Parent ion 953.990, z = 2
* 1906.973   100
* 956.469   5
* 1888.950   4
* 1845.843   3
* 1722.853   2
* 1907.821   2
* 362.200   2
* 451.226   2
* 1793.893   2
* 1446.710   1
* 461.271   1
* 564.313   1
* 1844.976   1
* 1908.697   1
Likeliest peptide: IAHEISHSWTGNLVTNK, 0.90
Modified residues: none
Formula: C84H131N25O26
Calculated monoisotopic mass: 1905.9697 Da
Matched intensity: 87%
Cleavages seen: 6 of 16
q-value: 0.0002
From protein: Leukotriene A-4 hydrolase (Lta4h, P24527)
Taxon: Mus musculus
Precursor neutral mass: 1905.965 Da
Cleavage: one end was not made by the enzyme
Stretches of unproven order: H3-E4, S6-L13, T15-K17
Fragment annotation:
  362.200 y3
  461.271 y4
  1722.853 y15
  1793.893 y16
  451.226 b4
  564.313 b5
  1446.710 b13
  1906.973 precursor

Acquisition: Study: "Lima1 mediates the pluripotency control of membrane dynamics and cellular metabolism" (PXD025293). Sampled organism(s): Mus musculus. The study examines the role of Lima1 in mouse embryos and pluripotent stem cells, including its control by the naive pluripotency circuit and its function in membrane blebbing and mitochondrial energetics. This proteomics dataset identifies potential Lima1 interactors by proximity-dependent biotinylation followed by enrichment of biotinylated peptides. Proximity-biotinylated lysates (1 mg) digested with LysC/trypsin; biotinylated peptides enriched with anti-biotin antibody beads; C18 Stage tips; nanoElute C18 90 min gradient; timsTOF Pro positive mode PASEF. Digestion protease: trypsin. Mass spectrometer used: timsTOF Pro. These are deconvoluted peaks, so an ion of higher charge, the precursor included, can appear at its 1+ m/z.